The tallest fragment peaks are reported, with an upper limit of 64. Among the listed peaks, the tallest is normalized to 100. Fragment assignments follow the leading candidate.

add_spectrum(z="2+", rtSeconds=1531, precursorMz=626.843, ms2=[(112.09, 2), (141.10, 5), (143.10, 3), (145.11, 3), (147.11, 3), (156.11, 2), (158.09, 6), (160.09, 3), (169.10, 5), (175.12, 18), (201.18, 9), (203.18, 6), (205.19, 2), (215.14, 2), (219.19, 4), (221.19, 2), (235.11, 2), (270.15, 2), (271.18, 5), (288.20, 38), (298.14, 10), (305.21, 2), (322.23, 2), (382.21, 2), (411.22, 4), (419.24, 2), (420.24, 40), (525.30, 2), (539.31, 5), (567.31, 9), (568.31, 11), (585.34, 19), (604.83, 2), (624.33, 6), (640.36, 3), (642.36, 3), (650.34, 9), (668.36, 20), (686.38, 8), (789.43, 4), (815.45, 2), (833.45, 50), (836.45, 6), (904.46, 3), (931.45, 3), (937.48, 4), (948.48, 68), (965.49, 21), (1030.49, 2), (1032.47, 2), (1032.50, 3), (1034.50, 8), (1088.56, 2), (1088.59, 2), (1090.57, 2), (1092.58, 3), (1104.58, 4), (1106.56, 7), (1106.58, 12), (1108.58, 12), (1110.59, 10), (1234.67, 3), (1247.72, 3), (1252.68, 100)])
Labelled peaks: 175.12 y1; 288.20 y2; 585.34 y5; 686.38 y6; 833.45 y7; 420.24 b1; 567.31 b2; 668.36 b3; 836.45 b5; 965.49 b6; 158.09 y1-17; 271.18 y2-17; 568.31 y5-17; 815.45 y7-18; 650.34 b3-18; 539.31 a2; 640.36 a3; 1252.68 parent; 141.10 int. PA-28; 169.10 int. PA; 270.15 int. TPA; 298.14 int. PAE; 411.22 int. PAEL; 112.09 imm(R-17); 305.21 cleaved tag
Leading candidate: [iTRAQ8plex]-DFTPAELR (prob. 99%)
PTMs: an iTRAQ 8-plex tag on the N-terminus
Molecular formula: C49[13C]7H89N14[15N]O17
Matched intensity: 65%
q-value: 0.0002
Protein match: Membrane-associated progesterone receptor component 1 (Pgrmc1, O55022)
Location: 72-79
Organism: Mus musculus
Measured neutral mass: 1251.671 Da
Order taken from the database: P4-A5

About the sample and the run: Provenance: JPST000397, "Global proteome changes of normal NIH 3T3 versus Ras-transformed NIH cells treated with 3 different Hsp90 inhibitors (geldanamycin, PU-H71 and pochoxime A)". Organism of origin: Mus musculus. Conditions of this sample: material: cultured fibroblast cells; time: 24 h treatment; medium: DMEM with 10% fetal bovine serum; mixed in run: normal NIH-3T3 and Ras-transformed NIH-3T3 cells treated with vehicle (DMSO), geldanamycin, PU-H71 or pochoxime A. The enzyme used for digestion was trypsin. Instrument = TripleTOF 5600.